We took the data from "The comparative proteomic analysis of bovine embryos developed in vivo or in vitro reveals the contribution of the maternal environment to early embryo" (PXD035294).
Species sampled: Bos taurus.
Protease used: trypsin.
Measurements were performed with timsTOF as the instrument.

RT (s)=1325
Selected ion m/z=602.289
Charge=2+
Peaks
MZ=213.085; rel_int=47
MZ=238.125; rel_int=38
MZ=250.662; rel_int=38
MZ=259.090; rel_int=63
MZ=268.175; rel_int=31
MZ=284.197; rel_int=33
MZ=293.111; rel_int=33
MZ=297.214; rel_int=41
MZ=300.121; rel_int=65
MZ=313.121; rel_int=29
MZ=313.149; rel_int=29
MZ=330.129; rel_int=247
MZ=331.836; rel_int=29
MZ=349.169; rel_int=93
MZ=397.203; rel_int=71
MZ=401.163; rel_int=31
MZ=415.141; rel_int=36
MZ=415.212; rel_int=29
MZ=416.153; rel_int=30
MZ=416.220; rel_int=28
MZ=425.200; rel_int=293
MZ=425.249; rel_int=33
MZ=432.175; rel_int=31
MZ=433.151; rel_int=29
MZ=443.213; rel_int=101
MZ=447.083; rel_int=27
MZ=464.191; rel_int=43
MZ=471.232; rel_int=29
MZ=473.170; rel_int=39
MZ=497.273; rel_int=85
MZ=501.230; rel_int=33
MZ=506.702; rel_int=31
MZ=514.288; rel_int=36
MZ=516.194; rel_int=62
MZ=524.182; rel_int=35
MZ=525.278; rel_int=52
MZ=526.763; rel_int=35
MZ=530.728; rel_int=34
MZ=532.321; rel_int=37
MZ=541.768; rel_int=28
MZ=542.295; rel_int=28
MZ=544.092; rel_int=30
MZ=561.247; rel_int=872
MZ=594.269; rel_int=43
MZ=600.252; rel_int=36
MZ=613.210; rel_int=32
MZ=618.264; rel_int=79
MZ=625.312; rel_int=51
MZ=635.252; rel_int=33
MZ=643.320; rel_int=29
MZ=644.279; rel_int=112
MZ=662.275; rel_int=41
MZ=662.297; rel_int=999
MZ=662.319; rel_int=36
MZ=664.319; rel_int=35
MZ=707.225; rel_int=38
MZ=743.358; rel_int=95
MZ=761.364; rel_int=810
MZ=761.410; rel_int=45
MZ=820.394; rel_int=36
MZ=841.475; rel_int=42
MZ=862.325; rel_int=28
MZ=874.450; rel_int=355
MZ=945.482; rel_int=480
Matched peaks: 213.085 PD internal | 259.090 b2+ | 284.197 ALV internal | 330.129 b3+ | 349.169 y3+ | 401.163 TPDS internal | 415.141 PDSD internal | 425.200 b4-H2O+ | 443.213 b4+ | 464.191 y4+ | 561.247 y5+ | 625.312 b6-H2O+ | 643.320 b6+ | 644.279 y6-H2O+ | 662.297 y6+ | 743.358 y7-H2O+ | 761.364 y7+ | 874.450 y8+ | 945.482 y9+
Likeliest peptide: EEALVTPDSDK [high]
Elemental formula: C50H82N12O22
Monoisotopic mass: 1202.5667 Da
Explained intensity: 73%
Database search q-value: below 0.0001
Organism: Bos taurus
Order taken from the database: S9-K11